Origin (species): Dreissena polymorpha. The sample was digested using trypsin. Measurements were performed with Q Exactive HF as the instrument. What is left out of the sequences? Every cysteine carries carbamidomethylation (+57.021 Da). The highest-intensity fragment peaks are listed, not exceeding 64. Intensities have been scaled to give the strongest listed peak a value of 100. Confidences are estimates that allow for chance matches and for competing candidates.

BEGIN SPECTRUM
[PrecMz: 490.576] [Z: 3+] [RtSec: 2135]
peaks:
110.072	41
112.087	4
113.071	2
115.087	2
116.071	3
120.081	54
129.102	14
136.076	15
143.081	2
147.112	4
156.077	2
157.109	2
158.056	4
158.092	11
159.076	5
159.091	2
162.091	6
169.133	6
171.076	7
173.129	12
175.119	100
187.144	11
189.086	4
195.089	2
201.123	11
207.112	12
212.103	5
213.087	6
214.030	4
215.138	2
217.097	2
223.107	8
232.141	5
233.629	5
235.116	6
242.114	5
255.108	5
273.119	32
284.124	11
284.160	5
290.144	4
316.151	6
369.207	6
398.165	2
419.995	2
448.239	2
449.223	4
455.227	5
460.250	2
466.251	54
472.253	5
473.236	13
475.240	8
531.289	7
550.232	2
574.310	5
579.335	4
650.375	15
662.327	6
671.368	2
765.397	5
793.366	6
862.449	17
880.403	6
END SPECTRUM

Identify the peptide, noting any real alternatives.
FSTSANPDAIPHGR
Estimated confidence: near certain, 99%
Not ruled out: n/a

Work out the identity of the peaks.
m/z 175.119: y1
m/z 232.141: y2
m/z 466.251: y4
m/z 233.629: y4^2+
m/z 579.335: y5
m/z 650.375: y6
m/z 765.397: y7
m/z 862.449: y8
m/z 157.109: y1-18
m/z 158.092: y1-17
m/z 448.239: y4-18
m/z 449.223: y4-17
m/z 217.097: b2-18
m/z 207.112: a2
m/z 159.076: internal-SA
m/z 171.076: internal-ST-18
m/z 189.086: internal-ST
m/z 195.089: internal-HG
m/z 212.103: internal-NP
m/z 213.087: internal-PD
m/z 255.108: internal-SAN-18
m/z 273.119: internal-SAN
m/z 284.124: internal-PDA
m/z 398.165: internal-ANPD
m/z 110.072: imm. H
m/z 112.087: imm. R-17
m/z 120.081: imm. F

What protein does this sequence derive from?
EGF-like domain-containing protein (DPMN_152553, A0A9D4J7F9), residues 63 to 76.